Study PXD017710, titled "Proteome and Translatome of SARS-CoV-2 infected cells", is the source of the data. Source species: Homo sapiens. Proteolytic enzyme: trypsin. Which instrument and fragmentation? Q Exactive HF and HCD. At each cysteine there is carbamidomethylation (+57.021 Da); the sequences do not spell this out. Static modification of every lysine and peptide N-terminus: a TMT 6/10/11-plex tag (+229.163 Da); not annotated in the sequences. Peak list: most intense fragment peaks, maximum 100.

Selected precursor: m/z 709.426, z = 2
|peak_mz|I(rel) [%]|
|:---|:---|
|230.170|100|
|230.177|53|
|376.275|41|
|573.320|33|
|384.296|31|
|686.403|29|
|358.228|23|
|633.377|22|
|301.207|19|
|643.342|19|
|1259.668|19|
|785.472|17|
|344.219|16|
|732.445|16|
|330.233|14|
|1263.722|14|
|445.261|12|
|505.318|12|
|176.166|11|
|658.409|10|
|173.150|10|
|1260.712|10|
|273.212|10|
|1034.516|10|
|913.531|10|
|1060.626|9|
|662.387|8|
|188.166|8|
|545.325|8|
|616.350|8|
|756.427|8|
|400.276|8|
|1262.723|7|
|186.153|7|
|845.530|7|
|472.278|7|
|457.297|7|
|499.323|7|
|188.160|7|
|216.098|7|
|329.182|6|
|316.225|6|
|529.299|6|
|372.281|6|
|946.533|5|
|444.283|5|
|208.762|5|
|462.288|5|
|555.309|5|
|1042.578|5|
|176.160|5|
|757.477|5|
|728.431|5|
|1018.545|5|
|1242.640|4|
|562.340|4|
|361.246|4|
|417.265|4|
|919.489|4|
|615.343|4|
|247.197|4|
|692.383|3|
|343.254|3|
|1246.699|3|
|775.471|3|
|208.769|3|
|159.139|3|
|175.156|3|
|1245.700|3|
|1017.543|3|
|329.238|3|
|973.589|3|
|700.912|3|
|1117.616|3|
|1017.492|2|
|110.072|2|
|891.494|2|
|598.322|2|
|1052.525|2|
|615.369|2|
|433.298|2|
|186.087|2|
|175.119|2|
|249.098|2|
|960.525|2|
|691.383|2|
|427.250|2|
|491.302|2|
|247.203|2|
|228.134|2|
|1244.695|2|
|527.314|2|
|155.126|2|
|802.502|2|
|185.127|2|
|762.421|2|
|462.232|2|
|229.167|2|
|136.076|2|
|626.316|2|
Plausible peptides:
#1 QSQLVQEK: 0.99
PTMs: only the fixed ones
Chemical formula: C56[13C]8H110N14[15N]2O19
Intensity explained: 47%
Backbone bonds with an ion: 7 of 7
From protein: Alpha-taxilin (TXLNA, P40222)
Protein's organism: Homo sapiens
Order taken from the database: none
Identified fragments:
230.170  tag ion
329.182  int. SQL
330.233  a1
358.228  b1
376.275  y1
417.265  a2
427.250  b2-H2O
445.261  b2
505.318  y2
545.325  a3
555.309  b3-H2O
573.320  b3
615.369  y3-H2O
616.350  y3-NH3
633.377  y3
658.409  a4
686.403  b4
700.912  precursor-NH3++
732.445  y4
757.477  a5
785.472  b5
845.530  y5
913.531  b6
973.589  y6
1042.578  b7
1060.626  y7